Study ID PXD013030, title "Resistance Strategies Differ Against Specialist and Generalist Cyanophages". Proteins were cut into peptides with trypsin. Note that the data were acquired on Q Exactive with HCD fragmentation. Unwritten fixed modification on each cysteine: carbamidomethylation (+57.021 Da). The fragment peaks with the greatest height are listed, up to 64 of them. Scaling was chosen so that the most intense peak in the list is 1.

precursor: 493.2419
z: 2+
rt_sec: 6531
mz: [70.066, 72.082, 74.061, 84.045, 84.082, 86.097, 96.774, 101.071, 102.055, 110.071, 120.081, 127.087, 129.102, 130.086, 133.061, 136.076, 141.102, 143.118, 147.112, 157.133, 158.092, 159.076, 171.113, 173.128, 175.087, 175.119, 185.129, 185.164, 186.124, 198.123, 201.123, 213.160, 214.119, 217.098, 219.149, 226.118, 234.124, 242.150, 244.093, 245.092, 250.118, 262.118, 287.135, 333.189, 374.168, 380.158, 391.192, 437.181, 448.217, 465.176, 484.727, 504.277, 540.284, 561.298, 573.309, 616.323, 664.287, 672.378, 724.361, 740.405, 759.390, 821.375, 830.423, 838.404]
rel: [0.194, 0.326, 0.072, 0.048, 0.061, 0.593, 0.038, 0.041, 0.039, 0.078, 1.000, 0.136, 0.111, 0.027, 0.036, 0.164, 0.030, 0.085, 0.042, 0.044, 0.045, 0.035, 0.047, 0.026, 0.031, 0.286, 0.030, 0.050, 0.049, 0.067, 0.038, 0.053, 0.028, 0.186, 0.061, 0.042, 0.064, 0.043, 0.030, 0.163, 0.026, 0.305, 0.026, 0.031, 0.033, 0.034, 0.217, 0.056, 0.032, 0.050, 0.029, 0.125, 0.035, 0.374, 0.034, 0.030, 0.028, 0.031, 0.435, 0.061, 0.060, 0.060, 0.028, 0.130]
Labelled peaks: [(175.119, "y1+ +R"), (391.192, "y3+ +SE"), (504.277, "y4+ +I"), (561.298, "y5+ +G"), (724.361, "y6+ +Y"), (838.404, "y7+ +N"), (262.118, "b2+ +FN"), (158.092, "y1-NH3+"), (287.135, "y2-NH3+"), (374.168, "y3-NH3+"), (821.375, "y7-NH3+"), (245.092, "b2-NH3+"), (465.176, "b4-NH3+"), (234.124, "a2+"), (484.727, "prec-NH3++"), (143.118, "internal-GI-CO"), (171.113, "internal-GI"), (173.128, "internal-IS-CO"), (201.123, "internal-IS"), (448.217, "internal-NYGI"), (84.045, "imm(E-H2O)"), (86.097, "imm(L/I)"), (102.055, "imm(E)"), (120.081, "imm(F)"), (136.076, "imm(Y)")]
Possible identities:
1. FNYGISER - 65%
2. FNYGLSER - 30%